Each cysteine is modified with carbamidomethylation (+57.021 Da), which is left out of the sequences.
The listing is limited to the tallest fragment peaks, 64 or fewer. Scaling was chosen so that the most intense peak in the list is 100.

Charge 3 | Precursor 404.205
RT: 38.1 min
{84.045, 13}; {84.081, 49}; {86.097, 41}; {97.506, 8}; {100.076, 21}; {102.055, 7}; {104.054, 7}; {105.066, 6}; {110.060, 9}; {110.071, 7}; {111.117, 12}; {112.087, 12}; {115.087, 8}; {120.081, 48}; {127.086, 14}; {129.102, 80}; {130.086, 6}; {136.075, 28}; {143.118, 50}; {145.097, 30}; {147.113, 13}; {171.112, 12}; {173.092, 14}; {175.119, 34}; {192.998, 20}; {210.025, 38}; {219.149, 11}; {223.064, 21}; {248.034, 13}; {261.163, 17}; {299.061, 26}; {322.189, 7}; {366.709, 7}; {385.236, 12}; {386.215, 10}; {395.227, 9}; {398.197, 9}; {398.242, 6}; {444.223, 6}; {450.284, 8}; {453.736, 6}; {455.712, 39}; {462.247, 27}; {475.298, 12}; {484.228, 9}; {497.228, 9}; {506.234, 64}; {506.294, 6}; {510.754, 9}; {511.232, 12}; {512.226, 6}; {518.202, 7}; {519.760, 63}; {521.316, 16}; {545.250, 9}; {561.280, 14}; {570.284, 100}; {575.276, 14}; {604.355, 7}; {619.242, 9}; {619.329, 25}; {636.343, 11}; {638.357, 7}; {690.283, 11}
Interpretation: ATDRMDAFRK
Confidence in the match: near certain
Alternatives: nothing close
Modifications: none | Formula: C50H83N17O16S | Calculated mass: 1209.5924 Da | Bonds covered: 8 of 9 | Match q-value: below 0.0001 | From protein: Small ribosomal subunit protein uS5m (MRPS5, P82675) | Protein positions: 261-270 | Stretches of unproven order: F8-R9
Peak annotations:
y1 147.113
y3 450.284
y4 521.316
y4 2+ 261.163
y5 636.343
y7 2+ 462.247
y8 2+ 519.760
y9 2+ 570.284
b2 173.092
b4 444.223
b6 690.283
y1-H2O 129.102
y1-NH3 130.086
y5-NH3 619.329
y7-NH3 2+ 453.736
y8-H2O 2+ 510.754
y9-H2O 2+ 561.280
a2 145.097
precursor-H2O 3+ 398.197
internal DRMD 518.202
K-NH3 immonium 84.081
M immonium 104.054
R-NH3 immonium 112.087
F immonium 120.081

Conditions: The study covers Homo sapiens and Mus musculus. Protease used: trypsin. MS/MS acquired on Q Exactive.